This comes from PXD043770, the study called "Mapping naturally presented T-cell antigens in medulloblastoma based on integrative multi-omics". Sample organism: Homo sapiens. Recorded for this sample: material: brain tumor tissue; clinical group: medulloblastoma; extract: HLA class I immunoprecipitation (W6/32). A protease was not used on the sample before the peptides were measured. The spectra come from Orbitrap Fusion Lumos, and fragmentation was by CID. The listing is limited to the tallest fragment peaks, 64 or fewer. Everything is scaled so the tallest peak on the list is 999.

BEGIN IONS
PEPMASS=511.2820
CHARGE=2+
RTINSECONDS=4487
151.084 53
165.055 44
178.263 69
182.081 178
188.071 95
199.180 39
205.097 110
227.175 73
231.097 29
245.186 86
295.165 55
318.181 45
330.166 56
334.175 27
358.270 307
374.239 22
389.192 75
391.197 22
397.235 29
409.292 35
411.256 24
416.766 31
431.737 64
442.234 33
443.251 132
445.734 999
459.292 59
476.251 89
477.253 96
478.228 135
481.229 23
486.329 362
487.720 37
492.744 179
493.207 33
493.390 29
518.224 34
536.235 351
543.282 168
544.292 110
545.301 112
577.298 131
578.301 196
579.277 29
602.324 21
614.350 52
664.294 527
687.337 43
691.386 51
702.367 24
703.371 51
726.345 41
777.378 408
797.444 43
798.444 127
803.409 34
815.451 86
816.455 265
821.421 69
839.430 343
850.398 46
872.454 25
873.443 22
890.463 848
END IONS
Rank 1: YASDVQLIL
How sure: likely, 65%
Competing matches: SVDSFQIIL [unlikely, 30%]
More than one peptide fits the precursor and some of the fragments.
Measured neutral mass: 1020.549 Da
Peak labels (top candidate):
245.186	y2
358.270	y3
486.329	y4
536.235	b5
664.294	b6
777.378	b7
890.463	b8
227.175	y2-H2O
518.224	b5-H2O
872.454	b8-H2O
873.443	b8-NH3
Probably co-isolated: TEVITGTLW, charge 2, m/z 510.27; its peaks: y1 205.097, b2 231.097, y2 318.181, b3 330.166, b4 443.251, y4 476.251, y5 577.298, b7 702.367, b8 815.451